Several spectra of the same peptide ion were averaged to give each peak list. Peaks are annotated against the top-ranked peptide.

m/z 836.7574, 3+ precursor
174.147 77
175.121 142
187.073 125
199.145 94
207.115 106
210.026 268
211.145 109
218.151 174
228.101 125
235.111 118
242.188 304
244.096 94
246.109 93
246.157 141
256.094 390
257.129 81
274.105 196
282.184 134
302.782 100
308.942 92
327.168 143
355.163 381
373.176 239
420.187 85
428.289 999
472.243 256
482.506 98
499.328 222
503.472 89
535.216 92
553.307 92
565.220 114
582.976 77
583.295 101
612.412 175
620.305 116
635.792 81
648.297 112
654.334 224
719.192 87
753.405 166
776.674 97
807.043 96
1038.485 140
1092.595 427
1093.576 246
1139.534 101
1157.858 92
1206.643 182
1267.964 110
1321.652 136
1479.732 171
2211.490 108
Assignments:
y10: 1092.595
b3-H2O: 256.094
b4-H2O: 355.163
b5: 472.243
b4: 373.176
y6: 654.334
b3: 274.105
y7: 753.405
y1: 175.121
y2: 246.157
b2: 187.073
y5: 583.295
a3: 246.109
b6-H2O: 553.307
Candidate sequences:
  DASVVVVSSAISADN[Deamidated]PEIVAAHEAR, probable, 90%
Modified residues: deamidation on N15 | Calculated monoisotopic mass: 2507.2504 Da | Share of listed intensity explained: 34% | Protein: UDP-N-acetylmuramate--L-alanine ligase (murC, P17952) | Organism: Escherichia coli | Residues the ladder does not order: D1-A2, V6-N15, P16-I18, A21-E23

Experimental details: The sample was taken from Escherichia coli. Fragmentation technique: HCD.